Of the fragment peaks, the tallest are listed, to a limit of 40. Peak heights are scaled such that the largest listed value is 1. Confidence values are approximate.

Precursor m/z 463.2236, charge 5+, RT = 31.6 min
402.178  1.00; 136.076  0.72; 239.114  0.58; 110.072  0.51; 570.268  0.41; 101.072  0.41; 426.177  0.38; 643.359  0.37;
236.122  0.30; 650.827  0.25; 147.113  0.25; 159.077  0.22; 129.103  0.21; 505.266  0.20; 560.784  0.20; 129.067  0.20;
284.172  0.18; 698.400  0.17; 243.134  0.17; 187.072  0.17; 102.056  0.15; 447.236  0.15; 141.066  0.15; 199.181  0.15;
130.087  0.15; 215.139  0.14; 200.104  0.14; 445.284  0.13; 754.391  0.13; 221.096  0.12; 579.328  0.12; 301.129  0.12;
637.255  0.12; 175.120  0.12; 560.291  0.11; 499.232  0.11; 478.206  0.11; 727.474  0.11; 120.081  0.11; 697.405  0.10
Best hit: THYPAQQGEYQTHQPVYHK - confident
Modifications: none; Elemental formula: C104H146N30O31; Calculated monoisotopic mass: 2311.0770 Da; Mass error: +2.0 ppm; Share of listed intensity explained: 72%; Backbone bonds with an ion: 10 of 18; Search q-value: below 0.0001; Protein match: BAG family molecular chaperone regulator 3 (BAG3, O95817); Species: Homo sapiens; Order taken from the database: T1-H2, Q6-E9, Y10-Q11, T12-Q14, P15-V16
Ion assignments: 147.113 -> y1, 284.172 -> y2, 447.236 -> y3, 643.359 -> y5, 505.266 -> y8^2, 650.827 -> y10^2, 239.114 -> b2, 402.178 -> b3, 499.232 -> b4, 570.268 -> b5, 129.103 -> y1-H2O, 130.087 -> y1-NH3, 754.391 -> y6-NH3, 560.291 -> y9-H2O^2, 560.784 -> y9-NH3^2, 159.077 -> GE-CO internal, 187.072 -> GE internal, 200.104 -> AQ internal, 301.129 -> HY internal, 101.072 -> Q immonium, 102.056 -> E immonium, 110.072 -> H immonium, 136.076 -> Y immonium

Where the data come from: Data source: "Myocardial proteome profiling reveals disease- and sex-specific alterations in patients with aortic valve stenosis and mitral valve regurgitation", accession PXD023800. The sample was prepared from Homo sapiens. Recorded for this sample: run type: pooled QC; method: Q Exactive HF-X, label-free data-dependent acquisition, unfractionated. Protease: trypsin. Fragment ions were generated by HCD.